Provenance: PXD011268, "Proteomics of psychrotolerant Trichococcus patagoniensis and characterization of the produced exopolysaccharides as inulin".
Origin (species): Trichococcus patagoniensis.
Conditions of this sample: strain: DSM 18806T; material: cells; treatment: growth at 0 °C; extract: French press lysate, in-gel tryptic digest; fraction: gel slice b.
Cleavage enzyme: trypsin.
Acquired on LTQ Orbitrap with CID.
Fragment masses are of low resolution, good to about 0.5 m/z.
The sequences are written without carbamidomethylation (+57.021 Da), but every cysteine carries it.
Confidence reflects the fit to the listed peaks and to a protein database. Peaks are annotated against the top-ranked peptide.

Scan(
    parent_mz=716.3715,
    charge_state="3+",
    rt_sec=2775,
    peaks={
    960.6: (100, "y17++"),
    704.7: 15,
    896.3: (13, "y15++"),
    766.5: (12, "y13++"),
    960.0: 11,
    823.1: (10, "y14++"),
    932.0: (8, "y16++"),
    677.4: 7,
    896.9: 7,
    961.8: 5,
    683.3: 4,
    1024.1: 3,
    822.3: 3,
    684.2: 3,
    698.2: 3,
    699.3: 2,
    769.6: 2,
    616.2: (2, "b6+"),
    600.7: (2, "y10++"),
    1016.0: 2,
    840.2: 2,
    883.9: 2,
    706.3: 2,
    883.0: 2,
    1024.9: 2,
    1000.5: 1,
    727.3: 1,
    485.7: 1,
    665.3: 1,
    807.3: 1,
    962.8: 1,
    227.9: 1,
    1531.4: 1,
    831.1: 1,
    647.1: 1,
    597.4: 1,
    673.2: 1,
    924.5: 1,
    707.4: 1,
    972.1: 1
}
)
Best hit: VQGAFISDEEVEHIVTFVK
Confidence in the match: secure
Mods: none
Chemical formula: C98H151N23O31
Monoisotopic mass: 2146.0946 Da
Error: -0.9 ppm
Intensity explained: 61%
Backbone bonds with an ion: 6 of 18
Protein: DNA translocase FtsK (C8U37_10727, A0A2T5ILK2)
Location: 704-722
Species: Trichococcus patagoniensis
Neutral mass: 2146.093 Da
Order not fixed by the main ion series: V1-Q2, S7-E9, E10-K19